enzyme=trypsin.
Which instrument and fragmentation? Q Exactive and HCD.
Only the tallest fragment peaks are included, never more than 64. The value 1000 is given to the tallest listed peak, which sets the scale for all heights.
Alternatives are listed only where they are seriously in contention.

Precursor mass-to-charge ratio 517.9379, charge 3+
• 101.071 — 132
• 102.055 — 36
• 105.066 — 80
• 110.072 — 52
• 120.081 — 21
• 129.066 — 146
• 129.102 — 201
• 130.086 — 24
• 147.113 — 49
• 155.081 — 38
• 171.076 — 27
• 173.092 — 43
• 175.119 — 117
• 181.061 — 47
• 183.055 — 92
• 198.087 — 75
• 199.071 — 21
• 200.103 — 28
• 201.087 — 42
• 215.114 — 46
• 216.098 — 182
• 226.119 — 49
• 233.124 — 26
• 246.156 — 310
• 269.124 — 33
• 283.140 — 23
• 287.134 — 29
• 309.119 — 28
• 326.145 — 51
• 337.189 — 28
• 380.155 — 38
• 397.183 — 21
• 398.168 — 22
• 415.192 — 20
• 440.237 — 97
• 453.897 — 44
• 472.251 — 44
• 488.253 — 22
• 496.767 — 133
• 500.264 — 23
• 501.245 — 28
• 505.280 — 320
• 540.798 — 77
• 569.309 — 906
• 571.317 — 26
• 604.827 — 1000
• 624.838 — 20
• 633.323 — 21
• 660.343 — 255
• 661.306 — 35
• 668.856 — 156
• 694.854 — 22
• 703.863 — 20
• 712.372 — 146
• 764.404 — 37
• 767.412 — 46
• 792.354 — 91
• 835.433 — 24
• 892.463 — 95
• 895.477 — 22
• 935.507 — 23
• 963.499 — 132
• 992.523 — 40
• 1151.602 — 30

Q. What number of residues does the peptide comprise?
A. Number of residues: 16.

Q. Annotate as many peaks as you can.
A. 175.12: y1 +R; 246.16: y2 +A; 472.25: y4 +PE; 571.32: y5 +V; 505.28: y9(2+); 540.80: y10(2+) +A; 569.31: y11(2+) +G; 604.83: y12(2+) +A; 668.86: y13(2+) +Q; 712.37: y14(2+) +S; 129.07: b2 +GA; 216.10: b3 +S; 415.19: b5 +QA; 767.41: y7-NH3; 895.48: y8-NH3; 992.52: y9-NH3; 496.77: y9-NH3(2+); 660.34: y13-NH3(2+); 703.86: y14-NH3(2+); 198.09: b3-H2O; 326.15: b4-H2O; 397.18: b5-H2O; 398.17: b5-NH3; 101.07: a2; 173.09: internal EA-CO; 200.10: internal QA; 201.09: internal EA; 226.12: internal PQ; 269.12: internal ASQ-H2O; 283.14: internal PQG; 287.13: internal ASQ; 102.06: Imm-E

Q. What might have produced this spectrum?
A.
1. GASQAGAPQGRVPEAR: 0.99

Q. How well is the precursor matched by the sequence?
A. The m/z should be 517.9377 in theory, so the error is +0.3 ppm.

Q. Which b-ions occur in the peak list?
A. b2, b3 and b5.

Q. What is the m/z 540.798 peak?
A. Ion y10(2+) is the peak at m/z 540.798: the last 10 residues (APQGRVPEAR), charge 2+.

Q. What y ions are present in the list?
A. y1, y2, y4, y5, y9, y10, y11, y12, y13 and y14.